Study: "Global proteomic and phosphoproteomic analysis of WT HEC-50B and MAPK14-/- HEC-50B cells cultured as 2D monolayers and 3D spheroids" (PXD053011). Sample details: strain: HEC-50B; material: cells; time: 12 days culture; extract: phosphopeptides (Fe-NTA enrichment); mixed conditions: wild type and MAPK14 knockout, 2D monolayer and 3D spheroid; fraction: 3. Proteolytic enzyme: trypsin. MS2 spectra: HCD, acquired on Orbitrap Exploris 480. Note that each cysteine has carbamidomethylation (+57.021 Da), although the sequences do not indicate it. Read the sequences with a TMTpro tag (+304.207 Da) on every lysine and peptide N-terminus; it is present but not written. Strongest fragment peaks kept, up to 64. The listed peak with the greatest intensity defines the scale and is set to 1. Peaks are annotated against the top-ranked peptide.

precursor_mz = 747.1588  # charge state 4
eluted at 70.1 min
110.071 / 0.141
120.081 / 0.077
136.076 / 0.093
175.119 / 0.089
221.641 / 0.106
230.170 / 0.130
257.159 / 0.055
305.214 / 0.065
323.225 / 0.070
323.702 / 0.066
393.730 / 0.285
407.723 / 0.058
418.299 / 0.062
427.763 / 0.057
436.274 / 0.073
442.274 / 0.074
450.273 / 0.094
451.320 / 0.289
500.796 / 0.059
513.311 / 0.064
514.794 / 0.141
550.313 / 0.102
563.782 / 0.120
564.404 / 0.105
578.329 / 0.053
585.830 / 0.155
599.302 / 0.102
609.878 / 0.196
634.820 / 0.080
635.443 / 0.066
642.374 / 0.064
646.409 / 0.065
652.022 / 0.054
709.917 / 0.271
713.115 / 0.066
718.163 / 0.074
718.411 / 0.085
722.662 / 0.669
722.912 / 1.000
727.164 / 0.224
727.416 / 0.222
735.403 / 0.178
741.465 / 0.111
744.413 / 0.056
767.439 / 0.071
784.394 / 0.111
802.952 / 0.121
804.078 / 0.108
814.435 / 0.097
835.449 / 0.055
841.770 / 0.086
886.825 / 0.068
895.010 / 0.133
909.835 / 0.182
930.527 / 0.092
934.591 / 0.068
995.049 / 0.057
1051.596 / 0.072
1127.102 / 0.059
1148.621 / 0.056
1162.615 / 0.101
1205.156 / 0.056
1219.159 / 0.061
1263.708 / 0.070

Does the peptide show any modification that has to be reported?
Yes. Present: phosphorylation on S5.

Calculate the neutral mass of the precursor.
2984.606 Da, i.e. (m/z − 1.00728) × 4.

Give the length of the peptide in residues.
22 residues in total.

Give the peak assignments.
451.320 y1; 564.404 y2; 635.443 y3; 934.591 y6; 609.878 y8(2+); 709.917 y10(2+); 767.439 y11(2+); 802.952 y12(2+); 895.010 y14(2+); 930.527 y15(2+); 995.049 y16(2+); 1051.596 y17(2+); 323.702 b3(2+); 563.782 b7(2+); 599.302 b8(2+); 634.820 b9(2+); 784.394 b12(2+); 1263.708 y21-98(2+); 393.730 b5-98(2+); 450.273 b6-98(2+); 514.794 b7-98(2+); 550.313 b8-98(2+); 585.830 b9-98(2+); 642.374 b10-98(2+); 735.403 b12-98(2+); 835.449 b14-98(2+); 1127.102 b19-98(2+); 1162.615 b20-98(2+); 1219.159 b21-98(2+); 722.662 p-98(4+); 305.214 whole tag; 722.912 p-98(4+) iso1

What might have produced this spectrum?
GQRAS[+79.9663]LEAAIADAEQRGELAIK (confident)

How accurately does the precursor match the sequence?
Using the theoretical m/z of 747.1558, one obtains an error of +4.0 ppm.